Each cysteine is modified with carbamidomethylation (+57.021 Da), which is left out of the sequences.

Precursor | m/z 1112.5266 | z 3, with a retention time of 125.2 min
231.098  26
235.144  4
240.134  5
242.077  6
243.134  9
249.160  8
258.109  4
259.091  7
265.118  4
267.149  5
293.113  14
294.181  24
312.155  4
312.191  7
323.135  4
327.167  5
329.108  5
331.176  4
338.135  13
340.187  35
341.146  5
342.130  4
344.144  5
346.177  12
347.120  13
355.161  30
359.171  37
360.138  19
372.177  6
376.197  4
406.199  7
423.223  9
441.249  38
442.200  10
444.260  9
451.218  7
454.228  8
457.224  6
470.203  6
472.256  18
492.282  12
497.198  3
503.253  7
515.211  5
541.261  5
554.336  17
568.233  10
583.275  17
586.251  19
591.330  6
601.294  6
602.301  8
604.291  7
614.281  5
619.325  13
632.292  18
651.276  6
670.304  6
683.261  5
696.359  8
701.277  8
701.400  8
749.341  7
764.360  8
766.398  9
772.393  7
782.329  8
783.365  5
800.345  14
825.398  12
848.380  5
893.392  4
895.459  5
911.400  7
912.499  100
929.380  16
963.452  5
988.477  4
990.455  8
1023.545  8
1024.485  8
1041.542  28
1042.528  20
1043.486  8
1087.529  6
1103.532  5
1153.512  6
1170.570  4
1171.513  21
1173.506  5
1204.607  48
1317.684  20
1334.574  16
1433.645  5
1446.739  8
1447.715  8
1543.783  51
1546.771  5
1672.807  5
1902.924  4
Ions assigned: y2 = 294.18 | y3 = 441.25 | y4 = 554.34 | y5 = 701.40 | y7 = 912.50 | y8 = 1041.54 | y9 = 1204.61 | y10 = 1317.68 | y11 = 1446.74 | y12 = 1543.78 | y12 2+ = 772.39 | y13 = 1672.81 | y15 = 1902.92 | b4 = 347.12 | b6 = 515.21 | b7 = 586.25 | b8 = 701.28 | b9 = 800.35 | b10 = 929.38 | b12 = 1171.51 | b13 = 1334.57 | b14 = 1433.65 | y7-NH3 = 895.46 | y8-H2O = 1023.55 | b3-H2O = 242.08 | b4-H2O = 329.11 | b6-H2O = 497.20 | b7-H2O = 568.23 | b8-H2O = 683.26 | b9-H2O = 782.33 | b12-H2O = 1153.51 | internal TE = 231.10 | internal PAA = 240.13 | internal EI = 243.13 | internal AAD = 258.11 | internal EE = 259.09 | internal EY-CO = 265.12 | internal EY = 293.11 | internal EPN-H2O = 323.14 | internal SPAA = 327.17 | internal PEI = 340.19 | internal EPN = 341.15 | internal TEE-H2O = 342.13 | internal DVE = 344.14 | internal PAAD = 355.16 | internal PNF = 359.17 | internal TEE = 360.14 | internal EIE = 372.18 | internal IEY = 406.20 | internal PAADV = 454.23 | internal PNFI = 472.26 | internal PEIY = 503.25 | internal PAADVE = 583.28 | internal PNFIF = 619.33 | internal PEIYE = 632.29 | internal PNFIFF = 766.40
First choice: GSDSPAADVEIEYVTEEPEIYEPNFIFFK
Confidence in the match: very high, 99%
Modifications: none
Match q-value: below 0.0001
Source protein: Splicing factor 3B subunit 2 (SF3B2, Q13435)
Stretches of unproven order: G1-S4, P5-A6, I11-E12, T15-E16, P23-N24, F28-K29

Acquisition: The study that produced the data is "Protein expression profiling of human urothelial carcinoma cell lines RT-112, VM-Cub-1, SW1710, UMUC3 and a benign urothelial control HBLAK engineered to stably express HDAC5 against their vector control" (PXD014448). The sample was prepared from Homo sapiens. Sample conditions: strain: RT-112; material: cultured cells; genotype: empty vector control; health: urothelial carcinoma; medium: DMEM GlutaMAX with 10% fetal calf serum. The digest was prepared with trypsin. Instrument: Q Exactive; fragmentation: HCD.